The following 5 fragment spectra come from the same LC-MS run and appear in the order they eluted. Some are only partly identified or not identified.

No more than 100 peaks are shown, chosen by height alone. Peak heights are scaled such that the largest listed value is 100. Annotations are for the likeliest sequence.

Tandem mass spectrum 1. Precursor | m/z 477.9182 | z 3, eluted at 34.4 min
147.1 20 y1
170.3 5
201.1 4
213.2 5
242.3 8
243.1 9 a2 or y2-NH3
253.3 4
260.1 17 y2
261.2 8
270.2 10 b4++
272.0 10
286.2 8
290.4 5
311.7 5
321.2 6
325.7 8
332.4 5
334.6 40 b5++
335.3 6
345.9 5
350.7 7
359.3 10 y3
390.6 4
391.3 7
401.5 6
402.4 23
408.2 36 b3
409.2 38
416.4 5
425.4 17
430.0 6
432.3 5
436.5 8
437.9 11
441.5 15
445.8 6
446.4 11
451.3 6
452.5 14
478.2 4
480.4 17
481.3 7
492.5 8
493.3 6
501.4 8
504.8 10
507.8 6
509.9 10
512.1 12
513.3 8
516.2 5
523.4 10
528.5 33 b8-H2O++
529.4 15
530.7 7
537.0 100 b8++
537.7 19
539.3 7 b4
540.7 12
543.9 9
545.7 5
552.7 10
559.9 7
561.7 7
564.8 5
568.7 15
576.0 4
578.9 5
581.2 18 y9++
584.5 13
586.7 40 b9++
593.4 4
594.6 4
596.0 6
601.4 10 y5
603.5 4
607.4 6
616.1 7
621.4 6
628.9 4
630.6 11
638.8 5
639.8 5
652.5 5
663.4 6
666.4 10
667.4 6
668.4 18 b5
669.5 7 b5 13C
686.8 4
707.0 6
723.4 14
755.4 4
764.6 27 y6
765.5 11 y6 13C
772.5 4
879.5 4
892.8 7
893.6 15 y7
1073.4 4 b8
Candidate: RNHMQ[+0.9840]YEIVIK (confidence 0.75); alternatively RN[+0.9840]HMQYEIVIK (confidence 0.15)
Observed mass: 1430.733 Da

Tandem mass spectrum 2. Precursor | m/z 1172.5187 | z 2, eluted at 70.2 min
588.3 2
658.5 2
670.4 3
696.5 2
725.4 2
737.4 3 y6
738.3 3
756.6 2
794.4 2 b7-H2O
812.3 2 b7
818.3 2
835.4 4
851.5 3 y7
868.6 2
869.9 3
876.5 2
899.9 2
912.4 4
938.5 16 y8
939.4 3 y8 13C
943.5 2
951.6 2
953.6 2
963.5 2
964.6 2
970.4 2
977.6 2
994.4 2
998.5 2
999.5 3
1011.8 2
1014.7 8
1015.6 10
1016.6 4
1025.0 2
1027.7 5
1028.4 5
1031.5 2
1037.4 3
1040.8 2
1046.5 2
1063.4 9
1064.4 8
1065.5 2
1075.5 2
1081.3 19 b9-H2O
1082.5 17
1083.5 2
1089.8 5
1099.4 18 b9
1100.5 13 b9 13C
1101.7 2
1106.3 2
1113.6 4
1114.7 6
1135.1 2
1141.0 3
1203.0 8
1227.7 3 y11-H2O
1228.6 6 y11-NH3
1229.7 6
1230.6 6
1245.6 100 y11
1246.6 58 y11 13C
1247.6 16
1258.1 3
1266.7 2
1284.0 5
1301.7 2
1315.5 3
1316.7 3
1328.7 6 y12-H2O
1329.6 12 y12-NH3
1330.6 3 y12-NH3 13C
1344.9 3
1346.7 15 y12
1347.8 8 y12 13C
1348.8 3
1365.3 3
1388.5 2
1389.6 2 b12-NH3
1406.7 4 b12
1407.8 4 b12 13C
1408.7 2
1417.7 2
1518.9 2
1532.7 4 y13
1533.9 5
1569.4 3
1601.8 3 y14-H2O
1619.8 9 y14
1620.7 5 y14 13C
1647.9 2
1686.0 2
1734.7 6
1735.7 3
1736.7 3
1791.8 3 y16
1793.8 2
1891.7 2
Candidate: YTC[+57.0215]QGN[+0.9840]SWTPPISNSLTC[+57.0215]EK (confidence 0.95)
Calculated monoisotopic mass: 2343.0147 Da; Observed mass: 2343.023 Da

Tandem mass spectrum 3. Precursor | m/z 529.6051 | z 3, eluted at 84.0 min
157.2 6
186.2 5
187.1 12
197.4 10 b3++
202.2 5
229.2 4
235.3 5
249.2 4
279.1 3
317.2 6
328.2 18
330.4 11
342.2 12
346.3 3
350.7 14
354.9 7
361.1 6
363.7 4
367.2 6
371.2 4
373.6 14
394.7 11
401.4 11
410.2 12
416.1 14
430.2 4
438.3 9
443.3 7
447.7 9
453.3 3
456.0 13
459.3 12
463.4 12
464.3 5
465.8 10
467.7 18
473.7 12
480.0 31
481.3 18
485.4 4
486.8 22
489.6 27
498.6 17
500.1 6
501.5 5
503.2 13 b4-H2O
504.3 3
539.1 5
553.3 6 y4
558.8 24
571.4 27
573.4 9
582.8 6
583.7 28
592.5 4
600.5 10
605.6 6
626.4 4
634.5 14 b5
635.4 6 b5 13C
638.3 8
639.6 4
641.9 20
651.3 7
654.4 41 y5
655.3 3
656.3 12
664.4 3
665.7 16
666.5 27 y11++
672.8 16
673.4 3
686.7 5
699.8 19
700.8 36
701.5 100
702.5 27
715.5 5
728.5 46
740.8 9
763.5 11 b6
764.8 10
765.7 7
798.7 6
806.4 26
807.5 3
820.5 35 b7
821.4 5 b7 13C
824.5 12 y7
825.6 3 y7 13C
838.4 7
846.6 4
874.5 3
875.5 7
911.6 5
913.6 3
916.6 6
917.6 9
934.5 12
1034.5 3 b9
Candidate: [+27.9949]-LNHQLEGLTFQMK (confidence 0.85)
Calculated monoisotopic mass: 1585.7923 Da; Observed mass: 1585.793 Da

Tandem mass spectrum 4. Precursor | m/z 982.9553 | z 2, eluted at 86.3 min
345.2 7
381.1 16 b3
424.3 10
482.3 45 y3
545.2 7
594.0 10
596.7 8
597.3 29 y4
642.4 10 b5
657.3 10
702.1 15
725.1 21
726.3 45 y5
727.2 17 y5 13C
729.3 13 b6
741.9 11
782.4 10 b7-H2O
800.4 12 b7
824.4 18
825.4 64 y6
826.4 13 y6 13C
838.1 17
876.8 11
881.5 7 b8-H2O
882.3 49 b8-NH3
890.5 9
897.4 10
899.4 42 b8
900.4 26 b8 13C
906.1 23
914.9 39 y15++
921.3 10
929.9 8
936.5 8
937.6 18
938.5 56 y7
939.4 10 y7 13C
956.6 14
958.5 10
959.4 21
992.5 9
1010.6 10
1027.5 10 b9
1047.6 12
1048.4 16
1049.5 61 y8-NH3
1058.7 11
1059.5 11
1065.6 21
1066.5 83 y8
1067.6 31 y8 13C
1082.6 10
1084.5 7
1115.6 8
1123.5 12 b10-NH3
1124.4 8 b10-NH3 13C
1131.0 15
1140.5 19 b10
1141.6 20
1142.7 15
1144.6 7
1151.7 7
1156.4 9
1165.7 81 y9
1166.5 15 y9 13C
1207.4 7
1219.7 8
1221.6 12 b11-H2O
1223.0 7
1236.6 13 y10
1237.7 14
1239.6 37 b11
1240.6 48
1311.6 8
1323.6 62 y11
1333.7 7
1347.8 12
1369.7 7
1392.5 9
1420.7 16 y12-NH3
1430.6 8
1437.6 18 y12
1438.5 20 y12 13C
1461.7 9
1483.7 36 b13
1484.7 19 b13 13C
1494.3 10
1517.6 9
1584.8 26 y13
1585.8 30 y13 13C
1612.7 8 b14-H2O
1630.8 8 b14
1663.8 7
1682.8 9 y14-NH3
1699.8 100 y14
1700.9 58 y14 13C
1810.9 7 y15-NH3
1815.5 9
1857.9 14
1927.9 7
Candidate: HQDFNSAVQLVEN[+0.9840]FC[+57.0215]R (confidence 0.99)
Calculated monoisotopic mass: 1963.8847 Da; Observed mass: 1963.896 Da

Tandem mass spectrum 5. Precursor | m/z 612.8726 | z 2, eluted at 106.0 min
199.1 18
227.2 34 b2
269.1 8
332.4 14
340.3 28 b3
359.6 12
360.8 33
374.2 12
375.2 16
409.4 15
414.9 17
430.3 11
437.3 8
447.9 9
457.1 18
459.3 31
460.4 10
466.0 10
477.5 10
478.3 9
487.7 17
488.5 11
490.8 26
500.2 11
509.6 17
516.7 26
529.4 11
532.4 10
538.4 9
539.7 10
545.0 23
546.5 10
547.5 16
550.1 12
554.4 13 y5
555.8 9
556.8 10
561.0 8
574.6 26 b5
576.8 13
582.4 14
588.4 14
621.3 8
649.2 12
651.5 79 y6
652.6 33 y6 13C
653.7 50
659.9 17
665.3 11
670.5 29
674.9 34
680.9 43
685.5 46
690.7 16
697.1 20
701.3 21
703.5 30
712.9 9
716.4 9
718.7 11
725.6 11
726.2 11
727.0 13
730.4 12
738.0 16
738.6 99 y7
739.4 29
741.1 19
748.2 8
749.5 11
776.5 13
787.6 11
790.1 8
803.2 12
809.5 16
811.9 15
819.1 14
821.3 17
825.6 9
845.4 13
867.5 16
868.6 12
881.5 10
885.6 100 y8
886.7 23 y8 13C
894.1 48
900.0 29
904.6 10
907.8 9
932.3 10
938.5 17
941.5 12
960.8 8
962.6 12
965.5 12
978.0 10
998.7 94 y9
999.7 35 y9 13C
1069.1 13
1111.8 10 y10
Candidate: LLLFSPSVVHL (confidence 0.99)
Calculated monoisotopic mass: 1223.7278 Da; Observed mass: 1223.731 Da

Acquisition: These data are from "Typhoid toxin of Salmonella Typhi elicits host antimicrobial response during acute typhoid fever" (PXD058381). Biological source: Homo sapiens. Plasma proteomics of human participants challenged with wild-type toxigenic or toxin-negative Salmonella Typhi, compared with uninfected baseline samples. The study asks which host proteins are released in response to typhoid toxin during bacteraemia. Plasma immunodepleted of 14 abundant proteins (MARS-14), acetone precipitated, S-Trap trypsin digestion; nanoLC (125 min gradient, C18) on Orbitrap Elite, label-free quantification with MaxQuant. The peptides come from proteins digested with trypsin. The spectra come from LTQ Orbitrap Elite, and fragmentation was by CID. Low-resolution MS/MS; allow 0.5 m/z on fragment masses.